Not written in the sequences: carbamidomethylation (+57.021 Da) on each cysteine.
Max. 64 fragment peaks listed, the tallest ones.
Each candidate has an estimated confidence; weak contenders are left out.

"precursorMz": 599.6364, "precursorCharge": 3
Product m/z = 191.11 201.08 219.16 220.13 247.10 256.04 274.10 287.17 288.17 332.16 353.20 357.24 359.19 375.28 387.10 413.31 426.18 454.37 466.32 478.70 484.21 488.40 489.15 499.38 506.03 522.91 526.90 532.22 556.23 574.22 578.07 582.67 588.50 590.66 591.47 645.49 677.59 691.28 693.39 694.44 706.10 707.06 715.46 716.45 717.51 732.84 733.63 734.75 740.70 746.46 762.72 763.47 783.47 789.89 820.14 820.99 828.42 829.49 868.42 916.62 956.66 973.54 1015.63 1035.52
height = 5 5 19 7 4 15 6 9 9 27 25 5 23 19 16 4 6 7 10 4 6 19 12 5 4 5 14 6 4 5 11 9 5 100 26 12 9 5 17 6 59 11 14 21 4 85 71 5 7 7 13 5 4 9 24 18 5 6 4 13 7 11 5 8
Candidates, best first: {"ASDIGEEVTLAGWVGHR": "90%"}
Molecular formula: C78H121N23O26; Backbone bonds with an ion: 5 of 16; From protein: Aspartate--tRNA(Asp/Asn) ligase (aspS, U1FEL5); Position in protein: 12-28; Organism: Cutibacterium granulosum; Measured neutral mass: 1795.887 Da
Labelled peaks: y13²⁺ at 706.10, y15²⁺ at 820.14, a4 at 359.19, y6-H2O at 693.39, b4 at 387.10, b3-H2O at 256.04, y14²⁺ at 762.72, y12²⁺ at 677.59, b5-H2O at 426.18, b3 at 274.10, y6-H2O+i at 694.44, b10 at 1015.63

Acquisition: The sample comes from Cutibacterium granulosum DSM 20700. Protease used: trypsin. Setup: Orbitrap Fusion Lumos, CID. Low-resolution MS/MS; allow 0.5 m/z on fragment masses.